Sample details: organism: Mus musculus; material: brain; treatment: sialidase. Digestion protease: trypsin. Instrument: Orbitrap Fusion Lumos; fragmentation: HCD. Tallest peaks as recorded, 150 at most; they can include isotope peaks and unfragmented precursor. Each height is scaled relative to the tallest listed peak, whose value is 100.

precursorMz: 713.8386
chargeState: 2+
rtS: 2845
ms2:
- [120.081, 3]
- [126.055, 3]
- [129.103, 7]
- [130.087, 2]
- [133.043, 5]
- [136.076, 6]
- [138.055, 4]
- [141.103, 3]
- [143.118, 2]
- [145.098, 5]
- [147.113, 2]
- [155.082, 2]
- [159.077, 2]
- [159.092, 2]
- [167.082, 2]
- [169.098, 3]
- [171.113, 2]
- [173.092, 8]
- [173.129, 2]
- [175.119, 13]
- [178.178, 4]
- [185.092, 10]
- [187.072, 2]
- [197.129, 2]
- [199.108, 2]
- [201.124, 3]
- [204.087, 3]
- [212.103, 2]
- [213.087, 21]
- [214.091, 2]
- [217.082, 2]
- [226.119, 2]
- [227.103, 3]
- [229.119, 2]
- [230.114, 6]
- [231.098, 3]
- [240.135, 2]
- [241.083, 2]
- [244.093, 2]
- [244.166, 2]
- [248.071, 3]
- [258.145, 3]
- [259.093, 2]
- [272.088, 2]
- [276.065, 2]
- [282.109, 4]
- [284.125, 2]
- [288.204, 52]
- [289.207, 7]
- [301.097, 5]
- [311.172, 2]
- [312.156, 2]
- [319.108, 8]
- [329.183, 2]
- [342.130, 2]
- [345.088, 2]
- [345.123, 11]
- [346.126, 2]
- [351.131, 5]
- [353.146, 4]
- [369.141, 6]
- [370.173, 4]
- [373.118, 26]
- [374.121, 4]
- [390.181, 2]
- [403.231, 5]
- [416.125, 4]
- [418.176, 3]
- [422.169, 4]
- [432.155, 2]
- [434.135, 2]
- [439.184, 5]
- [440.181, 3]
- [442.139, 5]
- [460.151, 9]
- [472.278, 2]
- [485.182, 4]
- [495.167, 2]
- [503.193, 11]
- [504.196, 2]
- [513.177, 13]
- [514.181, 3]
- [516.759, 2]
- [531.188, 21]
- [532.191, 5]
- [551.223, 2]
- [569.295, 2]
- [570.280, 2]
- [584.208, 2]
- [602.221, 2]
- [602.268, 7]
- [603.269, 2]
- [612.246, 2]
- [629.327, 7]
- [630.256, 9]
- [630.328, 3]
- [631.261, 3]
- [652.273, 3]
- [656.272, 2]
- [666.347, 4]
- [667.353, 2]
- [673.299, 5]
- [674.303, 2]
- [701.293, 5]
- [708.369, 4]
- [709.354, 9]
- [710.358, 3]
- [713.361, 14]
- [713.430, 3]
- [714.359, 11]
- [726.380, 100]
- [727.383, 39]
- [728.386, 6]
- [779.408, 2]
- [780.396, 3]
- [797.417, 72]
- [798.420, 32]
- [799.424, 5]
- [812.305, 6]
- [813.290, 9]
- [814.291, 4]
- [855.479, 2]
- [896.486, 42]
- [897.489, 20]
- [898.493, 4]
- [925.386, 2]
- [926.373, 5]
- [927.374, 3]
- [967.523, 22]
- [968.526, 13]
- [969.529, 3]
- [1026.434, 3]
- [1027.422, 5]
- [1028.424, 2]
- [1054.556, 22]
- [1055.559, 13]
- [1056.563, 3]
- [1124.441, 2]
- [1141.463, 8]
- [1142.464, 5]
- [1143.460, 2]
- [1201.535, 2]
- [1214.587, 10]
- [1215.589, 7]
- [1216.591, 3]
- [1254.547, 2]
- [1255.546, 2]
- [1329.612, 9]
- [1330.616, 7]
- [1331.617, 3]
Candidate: PDC[+57.0215]SAVAPPEDLR [0.99]
Mods: carbamidomethylation on C3
Calculated monoisotopic mass: 1425.6558 Da
Error: +4.8 ppm
Intensity explained: 75%
Backbone bonds with an ion: 11 of 12
Measured neutral mass: 1425.663 Da
Order not fixed by the main ion series: P9-E10
Peak labels: Imm-C(cam) at 133.04; internal AP-CO at 141.10; internal AV-CO at 143.12; internal SA at 159.08; internal AP at 169.10; internal AV at 171.11; y1 at 175.12; a2 at 185.09; internal PE-CO at 199.11; internal DL-CO at 201.12; b2 at 213.09; b2 isotope at 214.09; internal PE at 227.10; internal DL at 229.12; internal SAV-H2O at 240.14; internal C[+57.0215]S at 248.07; internal SAV at 258.15; internal DC[+57.0215] at 276.07; y2 at 288.20; y2 isotope at 289.21; internal C[+57.0215]SA-H2O at 301.10; internal C[+57.0215]SA at 319.11; internal SAVA at 329.18; internal PED at 342.13; a3 at 345.12; a3 isotope at 346.13; b3 at 373.12; b3 isotope at 374.12; y3 at 403.23; internal C[+57.0215]SAV at 418.18; a4 at 432.16; internal DC[+57.0215]SA at 434.14; internal PPED at 439.18; b4-H2O at 442.14; b4 at 460.15; a5 at 503.19; a5 isotope at 504.20; b5-H2O at 513.18; b5-H2O isotope at 514.18; b5 at 531.19; b5 isotope at 532.19; b6-H2O at 612.25; y5 at 629.33; b6 at 630.26; y5 isotope at 630.33; b6 isotope at 631.26; a7 at 673.30; a7 isotope at 674.30; b7 at 701.29; y6-H2O at 708.37; y6-NH3 at 709.35; y6-NH3 isotope at 710.36; y6 at 726.38; y6 isotope at 727.38; y6 2nd isotope at 728.39; y7-H2O at 779.41; y7-NH3 at 780.40; y7 at 797.42; y7 isotope at 798.42; y7 2nd isotope at 799.42; y8 at 896.49; y8 isotope at 897.49; y8 2nd isotope at 898.49; y9 at 967.52; y9 isotope at 968.53; y9 2nd isotope at 969.53; y10 at 1054.56; y10 isotope at 1055.56; y10 2nd isotope at 1056.56; y11 at 1214.59; y11 isotope at 1215.59; y11 2nd isotope at 1216.59; y12 at 1329.61; y12 isotope at 1330.62; y12 2nd isotope at 1331.62